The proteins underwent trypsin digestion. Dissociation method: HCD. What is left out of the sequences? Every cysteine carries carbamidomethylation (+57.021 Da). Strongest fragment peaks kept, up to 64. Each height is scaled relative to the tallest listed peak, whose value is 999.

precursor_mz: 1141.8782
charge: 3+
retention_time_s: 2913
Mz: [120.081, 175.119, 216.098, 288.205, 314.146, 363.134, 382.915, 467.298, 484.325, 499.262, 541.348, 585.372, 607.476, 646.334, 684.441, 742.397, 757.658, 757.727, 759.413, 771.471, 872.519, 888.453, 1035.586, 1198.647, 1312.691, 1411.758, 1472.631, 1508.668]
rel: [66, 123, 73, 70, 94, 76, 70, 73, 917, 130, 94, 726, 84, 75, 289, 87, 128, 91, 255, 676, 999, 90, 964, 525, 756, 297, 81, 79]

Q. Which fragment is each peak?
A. {"120.081": "Imm-F", "175.119": "y1+", "216.098": "internal-NT", "288.205": "y2+", "314.146": "internal-NQA", "363.134": "internal-M(ox)NT", "467.298": "y4-NH3+", "484.325": "y4+", "499.262": "b5+", "585.372": "y5+", "646.334": "b6+", "684.441": "y6+", "759.413": "b7+", "771.471": "y7+", "872.519": "y8+", "888.453": "b8+", "1035.586": "y9+", "1198.647": "y10+", "1312.691": "y11+", "1411.758": "y12+", "1508.668": "b13+"}

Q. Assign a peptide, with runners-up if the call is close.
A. GKNQAFIEM(ox)NTEEAANTM(ox)VNYYTSVTPVLR [almost certain, 99%]

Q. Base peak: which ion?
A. The identity of the m/z 872.519 peak is y8+: the last 8 residues (TSVTPVLR), charge 1+.

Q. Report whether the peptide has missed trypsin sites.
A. The missed-cleavage count is 1, with no cut after K2.

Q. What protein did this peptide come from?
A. Polypyrimidine tract-binding protein 1 (PTBP1, P26599, Homo sapiens), residues 93 to 122.

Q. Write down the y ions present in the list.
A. y1, y2, y4, y5, y6, y7, y8, y9, y10, y11 and y12.